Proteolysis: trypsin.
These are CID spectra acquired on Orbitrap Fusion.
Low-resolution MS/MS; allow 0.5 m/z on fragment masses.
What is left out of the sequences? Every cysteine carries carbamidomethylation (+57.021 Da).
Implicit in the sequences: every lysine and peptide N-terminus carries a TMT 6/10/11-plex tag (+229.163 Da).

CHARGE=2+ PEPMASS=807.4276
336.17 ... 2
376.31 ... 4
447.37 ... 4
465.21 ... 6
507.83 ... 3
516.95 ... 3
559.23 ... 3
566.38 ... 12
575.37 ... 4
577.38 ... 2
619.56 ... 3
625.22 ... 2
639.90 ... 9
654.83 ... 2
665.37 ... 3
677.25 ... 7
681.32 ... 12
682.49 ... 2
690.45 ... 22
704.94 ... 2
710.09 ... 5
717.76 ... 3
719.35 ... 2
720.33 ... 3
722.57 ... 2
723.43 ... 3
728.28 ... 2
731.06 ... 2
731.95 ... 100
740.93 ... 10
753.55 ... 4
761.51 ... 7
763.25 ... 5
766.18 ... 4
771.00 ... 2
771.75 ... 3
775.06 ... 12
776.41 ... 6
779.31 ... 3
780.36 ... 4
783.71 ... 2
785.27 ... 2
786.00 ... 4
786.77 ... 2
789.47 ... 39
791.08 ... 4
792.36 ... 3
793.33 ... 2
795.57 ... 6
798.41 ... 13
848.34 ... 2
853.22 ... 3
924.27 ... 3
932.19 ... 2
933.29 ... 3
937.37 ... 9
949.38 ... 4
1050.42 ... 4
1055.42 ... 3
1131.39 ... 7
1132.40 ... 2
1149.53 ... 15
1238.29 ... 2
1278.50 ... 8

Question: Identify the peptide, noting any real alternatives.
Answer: YIAIASTTVETTD (0.99)

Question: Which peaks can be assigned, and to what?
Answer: 336.17 = y(3), 465.21 = y(4), 559.23 = b(3)-H2O, 577.38 = b(3), 665.37 = y(6), 690.45 = b(4), 761.51 = b(5), 766.18 = y(7), 798.41 = parent-H2O++, 848.34 = b(6), 853.22 = y(8), 924.27 = y(9), 949.38 = b(7), 1050.42 = b(8), 1149.53 = b(9)